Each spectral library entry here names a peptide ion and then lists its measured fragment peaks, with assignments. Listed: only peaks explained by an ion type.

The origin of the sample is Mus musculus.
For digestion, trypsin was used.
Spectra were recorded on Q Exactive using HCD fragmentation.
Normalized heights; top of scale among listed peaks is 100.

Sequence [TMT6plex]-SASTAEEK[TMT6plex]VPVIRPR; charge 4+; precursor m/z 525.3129
mz[102.055] = 27 [Imm-E]
mz[112.087] = 7 [Imm-R-NH3]
mz[158.092] = 5 [y1-NH3]
mz[169.133] = 11 [int. VP-CO]
mz[175.119] = 30 [y1]
mz[197.128] = 8 [int. VP]
mz[201.087] = 7 [int. AE]
mz[230.170] = 100 [intact tag]
mz[255.144] = 7 [y2-NH3]
mz[272.171] = 14 [y2]
mz[317.202] = 7 [b1]
mz[369.242] = 26 [y6++]
mz[388.238] = 11 [b2]
mz[398.605] = 6 [y8+++]
mz[441.619] = 5 [y9+++]
mz[457.262] = 6 [b3-H2O]
mz[475.271] = 15 [b3]
mz[487.308] = 11 [int. EK[TMT6plex]]
mz[541.358] = 5 [y4]
mz[558.307] = 12 [b4-H2O]
mz[576.318] = 25 [b4]
mz[616.349] = 11 [int. EEK[TMT6plex]]
mz[623.397] = 7 [y5-NH3]
mz[631.852] = 37 [b8++]
mz[640.424] = 5 [y5]
mz[647.354] = 20 [b5]
mz[681.388] = 9 [b9++]
mz[720.450] = 34 [y6-NH3]
mz[737.476] = 42 [y6]
mz[776.398] = 17 [b6]
mz[905.441] = 9 [b7]
Estimated confidence: 0.99